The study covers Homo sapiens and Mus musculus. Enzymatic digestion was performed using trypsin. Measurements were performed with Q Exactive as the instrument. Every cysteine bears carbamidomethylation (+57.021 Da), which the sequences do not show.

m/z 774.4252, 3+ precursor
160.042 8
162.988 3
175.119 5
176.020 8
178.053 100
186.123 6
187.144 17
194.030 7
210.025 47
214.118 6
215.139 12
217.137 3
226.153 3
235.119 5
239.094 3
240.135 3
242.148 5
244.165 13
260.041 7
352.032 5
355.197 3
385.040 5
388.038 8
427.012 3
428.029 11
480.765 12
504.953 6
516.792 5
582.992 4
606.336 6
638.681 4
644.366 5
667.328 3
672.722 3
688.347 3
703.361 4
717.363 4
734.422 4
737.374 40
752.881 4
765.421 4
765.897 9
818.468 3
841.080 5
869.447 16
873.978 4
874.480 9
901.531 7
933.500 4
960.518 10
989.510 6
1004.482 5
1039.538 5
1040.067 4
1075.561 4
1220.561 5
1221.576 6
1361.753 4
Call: TLLQKPHVDITDPEKPHQPK [90%]
Modified residues: none
Molecular formula: C104H169N29O31
Explained intensity: 24%
Bond coverage: 9 of 19
From protein: Isoform 2 of NADH dehydrogenase [ubiquinone] flavoprotein 3, mitochondrial (NDUFV3, P56181-2)
Location: 209-228
Organism: Homo sapiens
Measured neutral mass: 2320.254 Da
Stretches of unproven order: T1-L2, L3-Q4, P6-D9, I10-T11, P13-E14, P16-Q18, P19-K20
Peak identities:
160.042 8 unassigned
162.988 3 unassigned
175.119 5 unassigned
176.020 8 unassigned
178.053 100 unassigned
186.123 6 unassigned
187.144 17 a2
194.030 7 unassigned
210.025 47 unassigned
214.118 6 unassigned
215.139 12 b2
217.137 3 unassigned
226.153 3 y2-H2O
235.119 5 unassigned
239.094 3 unassigned
240.135 3 unassigned
242.148 5 unassigned
244.165 13 y2
260.041 7 unassigned
352.032 5 unassigned
355.197 3 y3-NH3
385.040 5 unassigned
388.038 8 unassigned
427.012 3 unassigned
428.029 11 unassigned
480.765 12 y8(2+)
504.953 6 unassigned
516.792 5 b9(2+)
582.992 4 unassigned
606.336 6 y5
638.681 4 unassigned
644.366 5 unassigned
667.328 3 unassigned
672.722 3 unassigned
688.347 3 unassigned
703.361 4 unassigned
717.363 4 internal-PEKPHQ
734.422 4 y6
737.374 40 unassigned
752.881 4 unassigned
765.421 4 unassigned
765.897 9 unassigned
818.468 3 unassigned
841.080 5 unassigned
869.447 16 y15(2+)
873.978 4 unassigned
874.480 9 unassigned
901.531 7 unassigned
933.500 4 y16(2+)
960.518 10 y8
989.510 6 unassigned
1004.482 5 unassigned
1039.538 5 b18(2+)
1040.067 4 unassigned
1075.561 4 y9
1220.561 5 unassigned
1221.576 6 unassigned
1361.753 4 b12